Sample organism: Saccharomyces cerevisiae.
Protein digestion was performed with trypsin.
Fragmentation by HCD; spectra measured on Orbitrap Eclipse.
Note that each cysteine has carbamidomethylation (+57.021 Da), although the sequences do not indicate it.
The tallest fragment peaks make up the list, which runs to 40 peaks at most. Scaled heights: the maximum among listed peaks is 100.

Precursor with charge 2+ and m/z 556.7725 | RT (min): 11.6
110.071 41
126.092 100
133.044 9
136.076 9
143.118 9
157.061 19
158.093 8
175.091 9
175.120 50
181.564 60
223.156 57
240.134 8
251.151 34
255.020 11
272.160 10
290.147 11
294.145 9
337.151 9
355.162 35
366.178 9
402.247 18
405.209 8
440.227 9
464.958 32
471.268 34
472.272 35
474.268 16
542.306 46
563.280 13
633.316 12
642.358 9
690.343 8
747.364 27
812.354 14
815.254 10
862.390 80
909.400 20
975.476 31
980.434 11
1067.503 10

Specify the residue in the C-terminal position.
R = arginine.

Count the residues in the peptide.
It has 9 residues.

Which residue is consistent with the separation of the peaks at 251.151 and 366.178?
Delta = 115.027; match: aspartate (D) (residue mass 115.027).

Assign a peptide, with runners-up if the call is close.
HIDQVTEDR
Probability: 99%

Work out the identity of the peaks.
110.071 imm(H), 158.093 y1-17, 175.120 y1, 223.156 a2, 251.151 b2, 290.147 y2, 366.178 b3, 747.364 y6, 862.390 y7, 975.476 y8

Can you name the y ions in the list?
y1, y2, y6, y7 and y8.

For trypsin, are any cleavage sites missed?
Missed cleavages: none.

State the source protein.
Chromosome transmission fidelity protein 18 (CTF18, P49956), residues 648 to 656.